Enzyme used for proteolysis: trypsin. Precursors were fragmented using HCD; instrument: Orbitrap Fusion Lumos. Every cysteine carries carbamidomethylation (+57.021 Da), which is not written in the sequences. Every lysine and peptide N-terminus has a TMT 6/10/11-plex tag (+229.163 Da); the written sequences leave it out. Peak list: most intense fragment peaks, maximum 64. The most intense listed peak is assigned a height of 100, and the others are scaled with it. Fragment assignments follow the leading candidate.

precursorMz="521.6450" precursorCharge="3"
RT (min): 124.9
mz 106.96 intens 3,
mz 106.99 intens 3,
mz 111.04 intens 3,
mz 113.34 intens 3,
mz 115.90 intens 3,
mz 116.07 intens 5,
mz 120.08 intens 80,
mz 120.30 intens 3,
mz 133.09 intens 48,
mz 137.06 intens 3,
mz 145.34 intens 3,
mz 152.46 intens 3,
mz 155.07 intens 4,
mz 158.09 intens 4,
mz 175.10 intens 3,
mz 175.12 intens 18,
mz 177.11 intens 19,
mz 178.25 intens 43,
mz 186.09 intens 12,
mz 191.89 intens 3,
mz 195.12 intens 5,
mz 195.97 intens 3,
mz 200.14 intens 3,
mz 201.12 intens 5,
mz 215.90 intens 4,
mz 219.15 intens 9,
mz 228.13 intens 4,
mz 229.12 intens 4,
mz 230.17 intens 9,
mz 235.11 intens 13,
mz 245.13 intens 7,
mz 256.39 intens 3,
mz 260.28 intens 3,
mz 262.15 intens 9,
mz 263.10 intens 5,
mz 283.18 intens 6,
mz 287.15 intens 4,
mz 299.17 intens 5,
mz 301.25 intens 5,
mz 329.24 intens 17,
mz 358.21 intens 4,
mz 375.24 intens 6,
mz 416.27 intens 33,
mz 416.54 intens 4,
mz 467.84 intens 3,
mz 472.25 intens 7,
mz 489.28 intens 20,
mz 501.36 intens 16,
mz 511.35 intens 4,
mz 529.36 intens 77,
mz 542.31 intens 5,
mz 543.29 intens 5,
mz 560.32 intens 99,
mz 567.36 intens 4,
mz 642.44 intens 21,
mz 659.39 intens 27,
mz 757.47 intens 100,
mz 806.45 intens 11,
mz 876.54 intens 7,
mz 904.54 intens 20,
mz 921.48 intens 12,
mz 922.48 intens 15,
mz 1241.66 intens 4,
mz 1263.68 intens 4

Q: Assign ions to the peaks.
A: y(1) (175.12) | y(2) (262.15) | y(3) (375.24) | y(4) (489.28) | y(5) (560.32) | y(6) (659.39) | y(7) (806.45) | y(8) (921.48) | b(1) (329.24) | b(2) (416.27) | b(3) (529.36) | b(4) (642.44) | b(5) (757.47) | b(6) (904.54) | y(1)-NH3 (158.09) | y(2)-NH3 (245.13) | y(3)-NH3 (358.21) | y(4)-NH3 (472.25) | y(5)-H2O (542.31) | y(5)-NH3 (543.29) | b(3)-H2O (511.35) | a(1) (301.25) | a(3) (501.36) | a(6) (876.54) | int AN (186.09) | int NL-CO (200.14) | int SL (201.12) | int NL (228.13) | int ID (229.12) | int DF-CO (235.11) | int DF (263.10) | int ANL (299.17) | imm(F) (120.08) | tag ion (230.17)

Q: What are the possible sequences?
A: {"VSLIDFVANLSR": "99%"}

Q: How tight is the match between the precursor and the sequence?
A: The calculated m/z equals 521.6416; accordingly, the error equals +6.4 ppm.

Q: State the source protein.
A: Glyceraldehyde-3-phosphate dehydrogenase (Dhaf_2756, B8FWG9), residues 240 to 251.

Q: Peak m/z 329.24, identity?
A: The peak at m/z 329.24 is b(1): the first residue (V), charge 1+.